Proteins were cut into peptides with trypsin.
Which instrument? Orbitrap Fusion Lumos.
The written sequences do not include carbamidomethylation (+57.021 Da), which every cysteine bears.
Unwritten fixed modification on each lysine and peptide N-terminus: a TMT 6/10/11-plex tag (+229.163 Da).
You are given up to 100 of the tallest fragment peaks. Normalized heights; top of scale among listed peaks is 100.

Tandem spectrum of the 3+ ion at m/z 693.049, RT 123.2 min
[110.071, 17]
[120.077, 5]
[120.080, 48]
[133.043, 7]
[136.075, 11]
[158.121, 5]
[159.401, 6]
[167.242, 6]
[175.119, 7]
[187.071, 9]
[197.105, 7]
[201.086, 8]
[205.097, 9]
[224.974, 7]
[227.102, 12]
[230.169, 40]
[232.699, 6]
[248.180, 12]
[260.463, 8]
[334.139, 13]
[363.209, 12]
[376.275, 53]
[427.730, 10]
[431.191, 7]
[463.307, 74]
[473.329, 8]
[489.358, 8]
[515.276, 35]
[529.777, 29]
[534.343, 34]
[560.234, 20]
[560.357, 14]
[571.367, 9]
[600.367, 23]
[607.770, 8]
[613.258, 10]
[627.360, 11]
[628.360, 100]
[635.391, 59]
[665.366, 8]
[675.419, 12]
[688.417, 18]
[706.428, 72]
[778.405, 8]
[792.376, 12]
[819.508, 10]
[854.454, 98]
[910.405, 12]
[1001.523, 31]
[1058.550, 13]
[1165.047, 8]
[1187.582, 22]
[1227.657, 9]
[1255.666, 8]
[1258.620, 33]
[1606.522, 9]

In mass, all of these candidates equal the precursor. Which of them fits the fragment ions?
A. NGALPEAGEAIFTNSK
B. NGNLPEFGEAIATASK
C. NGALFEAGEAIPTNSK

Chosen: B (NGNLPEFGEAIATASK). Number of matched b and y ions: 2 for A, 13 for B and 2 for C.

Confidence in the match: 0.99
Peak identities: y1 = 376.275, y2 = 463.307, y3 = 534.343, y4 = 635.391, y5 = 706.428, y6 = 819.508, b3 = 515.276, b4 = 628.360, b6 = 854.454, b7 = 1001.523, b8 = 1058.550, b9 = 1187.582, b10 = 1258.620, y5-H2O = 688.417, a4 = 600.367, internal GE = 187.071, internal EA = 201.086, internal FG = 205.097, internal PE = 227.102, internal EFG = 334.139, internal PEFG = 431.191, internal PEFGE = 560.234, immonium F = 120.080, cleaved tag = 230.169